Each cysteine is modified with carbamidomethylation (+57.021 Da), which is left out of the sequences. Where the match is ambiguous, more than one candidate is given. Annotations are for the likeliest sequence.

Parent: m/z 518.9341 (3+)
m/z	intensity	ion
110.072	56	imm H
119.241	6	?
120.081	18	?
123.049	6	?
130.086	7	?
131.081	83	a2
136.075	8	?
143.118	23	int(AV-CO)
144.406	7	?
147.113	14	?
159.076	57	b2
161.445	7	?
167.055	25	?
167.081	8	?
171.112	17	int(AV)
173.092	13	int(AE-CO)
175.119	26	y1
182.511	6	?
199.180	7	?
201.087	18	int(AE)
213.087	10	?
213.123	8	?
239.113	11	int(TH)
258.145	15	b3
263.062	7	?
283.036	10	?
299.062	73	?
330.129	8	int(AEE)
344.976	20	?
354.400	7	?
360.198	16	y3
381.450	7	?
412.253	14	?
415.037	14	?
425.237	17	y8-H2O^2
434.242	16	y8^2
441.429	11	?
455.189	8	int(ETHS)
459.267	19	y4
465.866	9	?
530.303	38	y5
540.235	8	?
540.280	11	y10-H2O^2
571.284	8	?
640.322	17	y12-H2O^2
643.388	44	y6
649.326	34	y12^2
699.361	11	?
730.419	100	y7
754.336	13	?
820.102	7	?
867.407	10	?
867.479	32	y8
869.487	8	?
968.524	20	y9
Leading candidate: SAVAEETHSLAVNAR [near certain]
Modifications: none
Elemental formula: C64H107N21O24
Monoisotopic mass: 1553.7798 Da
Precursor error: +0.4 ppm
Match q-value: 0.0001
Organism: Sparus aurata
Observed mass: 1553.780 Da

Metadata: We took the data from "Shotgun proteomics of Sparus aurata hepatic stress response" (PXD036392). The sample comes from Sparus aurata. Experimental condition: material: liver; trial: net handling; time: 45 days. The proteins were cleaved with trypsin. MS/MS acquired on Q Exactive.